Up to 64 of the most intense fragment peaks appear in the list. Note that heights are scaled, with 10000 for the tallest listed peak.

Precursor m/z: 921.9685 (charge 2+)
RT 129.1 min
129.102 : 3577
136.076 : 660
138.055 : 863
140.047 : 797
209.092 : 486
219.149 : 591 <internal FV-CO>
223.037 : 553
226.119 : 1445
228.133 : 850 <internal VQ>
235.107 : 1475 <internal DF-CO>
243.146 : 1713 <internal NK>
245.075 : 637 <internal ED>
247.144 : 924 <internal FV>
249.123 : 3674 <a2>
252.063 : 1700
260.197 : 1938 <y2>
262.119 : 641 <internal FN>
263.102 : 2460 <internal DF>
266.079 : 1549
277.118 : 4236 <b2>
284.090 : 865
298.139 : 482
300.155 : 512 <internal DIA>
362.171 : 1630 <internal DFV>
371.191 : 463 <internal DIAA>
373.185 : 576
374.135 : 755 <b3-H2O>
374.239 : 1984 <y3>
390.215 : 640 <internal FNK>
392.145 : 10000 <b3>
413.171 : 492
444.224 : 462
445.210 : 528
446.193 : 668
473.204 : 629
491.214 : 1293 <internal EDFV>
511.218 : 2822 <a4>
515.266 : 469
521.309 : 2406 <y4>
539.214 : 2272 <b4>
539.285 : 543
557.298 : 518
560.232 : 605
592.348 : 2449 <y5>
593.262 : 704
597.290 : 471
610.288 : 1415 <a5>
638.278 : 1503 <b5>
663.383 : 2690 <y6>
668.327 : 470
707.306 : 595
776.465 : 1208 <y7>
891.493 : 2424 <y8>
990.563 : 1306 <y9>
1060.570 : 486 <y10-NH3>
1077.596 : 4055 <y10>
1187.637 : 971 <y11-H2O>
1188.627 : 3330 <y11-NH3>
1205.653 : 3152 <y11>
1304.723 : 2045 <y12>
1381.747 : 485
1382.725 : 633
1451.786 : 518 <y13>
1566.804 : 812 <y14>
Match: FEDFVQSVDIAAFNKI
Est. probability: 0.99
Chemical formula: C86H127N19O26
Monoisotopic mass: 1841.9200 Da
Cleavages seen: 13 of 15
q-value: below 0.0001
Protein: Translation elongation factor EF1B beta/delta subunit guanine nucleotide exchange domain-containing protein (NEMVEDRAFT_v1g155941, A8DVB0)
Order not shown by the fragments: F1-E2, K15-I16

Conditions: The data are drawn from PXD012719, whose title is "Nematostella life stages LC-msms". Taxonomy: Nematostella vectensis. Proteolytic enzyme: trypsin. Instrument: Q Exactive, HCD.